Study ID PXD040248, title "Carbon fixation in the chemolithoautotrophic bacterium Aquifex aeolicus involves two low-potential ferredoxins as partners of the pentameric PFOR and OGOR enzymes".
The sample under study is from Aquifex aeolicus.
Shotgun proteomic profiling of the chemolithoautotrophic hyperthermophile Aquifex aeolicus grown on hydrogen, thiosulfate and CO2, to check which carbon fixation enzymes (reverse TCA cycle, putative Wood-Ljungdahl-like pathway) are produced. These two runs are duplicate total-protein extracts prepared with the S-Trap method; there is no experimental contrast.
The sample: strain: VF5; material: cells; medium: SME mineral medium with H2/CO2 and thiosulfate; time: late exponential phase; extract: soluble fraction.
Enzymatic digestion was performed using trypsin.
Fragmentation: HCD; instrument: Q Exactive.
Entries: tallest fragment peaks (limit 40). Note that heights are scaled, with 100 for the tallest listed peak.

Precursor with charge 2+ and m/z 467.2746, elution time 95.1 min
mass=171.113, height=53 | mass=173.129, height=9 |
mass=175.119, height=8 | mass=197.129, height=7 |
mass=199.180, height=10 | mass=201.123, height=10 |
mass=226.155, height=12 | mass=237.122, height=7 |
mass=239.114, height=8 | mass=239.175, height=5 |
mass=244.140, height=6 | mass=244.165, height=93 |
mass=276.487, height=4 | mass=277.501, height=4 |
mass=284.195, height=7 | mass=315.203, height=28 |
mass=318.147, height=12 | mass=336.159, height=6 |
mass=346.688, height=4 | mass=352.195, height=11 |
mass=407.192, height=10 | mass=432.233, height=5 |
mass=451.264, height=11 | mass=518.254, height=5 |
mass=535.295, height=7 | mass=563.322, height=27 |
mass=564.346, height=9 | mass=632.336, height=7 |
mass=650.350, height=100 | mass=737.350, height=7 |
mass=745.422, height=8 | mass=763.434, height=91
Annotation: 244.165: y(2), 315.203: y(3), 563.322: y(5), 650.350: y(6), 763.434: y(7), 171.113: b(2), 284.195: b(3), 226.155: y(2)-H2O, 632.336: y(6)-H2O, 745.422: y(7)-H2O, 173.129: LS-CO internal, 201.123: LS internal, 407.192: STFA internal
Rank 1: GLLSTFAPK (firm, 99%)
Theoretical neutral mass: 932.5331 Da
Matched intensity: 77%
Cleavages seen: 5 of 8
Organism: Aquifex aeolicus
Residues the ladder does not order: G1-L2, T5-F6, P8-K9
Likely co-fragmented peptide: THLVIVSDNVFR [z=3] - 175.119: y(1), 239.114: b(2), 352.195: b(3), 451.264: b(4), 535.295: y(4), 564.346: b(5)